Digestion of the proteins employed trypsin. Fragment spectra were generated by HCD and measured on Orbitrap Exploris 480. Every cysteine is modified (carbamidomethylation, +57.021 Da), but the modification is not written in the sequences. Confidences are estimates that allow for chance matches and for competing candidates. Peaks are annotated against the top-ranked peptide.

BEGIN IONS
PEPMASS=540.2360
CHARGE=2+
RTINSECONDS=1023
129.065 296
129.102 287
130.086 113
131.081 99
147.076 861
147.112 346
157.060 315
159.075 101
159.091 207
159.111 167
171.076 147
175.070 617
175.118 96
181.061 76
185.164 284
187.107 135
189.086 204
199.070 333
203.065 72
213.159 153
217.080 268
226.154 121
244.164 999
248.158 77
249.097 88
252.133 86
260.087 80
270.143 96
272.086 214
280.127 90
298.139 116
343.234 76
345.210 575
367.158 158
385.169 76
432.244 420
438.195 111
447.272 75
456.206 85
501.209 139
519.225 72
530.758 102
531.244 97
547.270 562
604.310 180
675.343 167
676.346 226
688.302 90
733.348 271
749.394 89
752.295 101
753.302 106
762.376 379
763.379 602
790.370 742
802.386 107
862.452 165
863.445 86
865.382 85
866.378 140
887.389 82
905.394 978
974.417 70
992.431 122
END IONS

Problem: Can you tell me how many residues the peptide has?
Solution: Residue count: 10.

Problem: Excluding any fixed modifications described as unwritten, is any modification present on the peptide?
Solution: No, none to report.

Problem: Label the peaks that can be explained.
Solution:
m/z 147.112: y1
m/z 248.158: y2
m/z 345.210: y3
m/z 432.244: y4
m/z 547.270: y5
m/z 733.348: y6
m/z 790.370: y7
m/z 905.394: y8
m/z 992.431: y9
m/z 175.070: b2
m/z 129.102: y1-H2O
m/z 130.086: y1-NH3
m/z 887.389: y8-H2O
m/z 974.417: y9-H2O
m/z 157.060: b2-H2O
m/z 272.086: b3-H2O
m/z 147.076: a2
m/z 203.065: internal SD
m/z 260.087: internal SDG
m/z 159.091: imm(W)

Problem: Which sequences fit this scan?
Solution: SSDGWDSPTK
Match confidence: 0.99
Other possibilities: none found